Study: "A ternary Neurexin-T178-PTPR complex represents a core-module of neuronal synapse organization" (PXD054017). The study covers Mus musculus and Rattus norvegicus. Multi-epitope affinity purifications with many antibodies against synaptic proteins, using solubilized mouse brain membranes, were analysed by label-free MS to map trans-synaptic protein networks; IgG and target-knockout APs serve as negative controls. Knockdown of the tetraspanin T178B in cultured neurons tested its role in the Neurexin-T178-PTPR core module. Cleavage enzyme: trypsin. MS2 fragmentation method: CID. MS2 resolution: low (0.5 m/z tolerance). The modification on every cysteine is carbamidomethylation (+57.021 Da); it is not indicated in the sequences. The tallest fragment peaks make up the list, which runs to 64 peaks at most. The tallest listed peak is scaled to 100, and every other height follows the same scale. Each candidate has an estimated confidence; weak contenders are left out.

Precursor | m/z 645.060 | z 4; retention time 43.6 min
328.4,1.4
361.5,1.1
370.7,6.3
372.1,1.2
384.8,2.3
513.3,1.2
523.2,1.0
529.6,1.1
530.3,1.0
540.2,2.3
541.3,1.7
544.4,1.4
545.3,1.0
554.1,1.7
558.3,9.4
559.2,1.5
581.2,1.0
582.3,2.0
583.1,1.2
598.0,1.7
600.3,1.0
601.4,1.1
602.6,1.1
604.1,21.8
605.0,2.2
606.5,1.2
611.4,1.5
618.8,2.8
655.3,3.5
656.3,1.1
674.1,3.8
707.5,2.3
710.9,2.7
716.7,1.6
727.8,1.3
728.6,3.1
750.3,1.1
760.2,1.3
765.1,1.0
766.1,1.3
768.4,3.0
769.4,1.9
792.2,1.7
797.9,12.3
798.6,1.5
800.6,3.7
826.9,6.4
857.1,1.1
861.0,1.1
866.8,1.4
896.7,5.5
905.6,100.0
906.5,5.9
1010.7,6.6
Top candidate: VSGGEQPIPLWNEHDGTTDGDKPK
Chance of being right: 99%
Molecular formula: C111H169N31O40; Cleavages seen: 7 of 23; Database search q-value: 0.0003
Annotated peaks:
540.2 → b6-H2O
558.3 → b6
559.2 → b6 13C
604.1 → y16+++
655.3 → b7
656.3 → b7 13C
674.1 → y18+++
707.5 → y13++
768.4 → b8
769.4 → b8 13C
797.9 → y22+++
800.6 → y14++
826.9 → y23+++
905.6 → y16++
1010.7 → y18++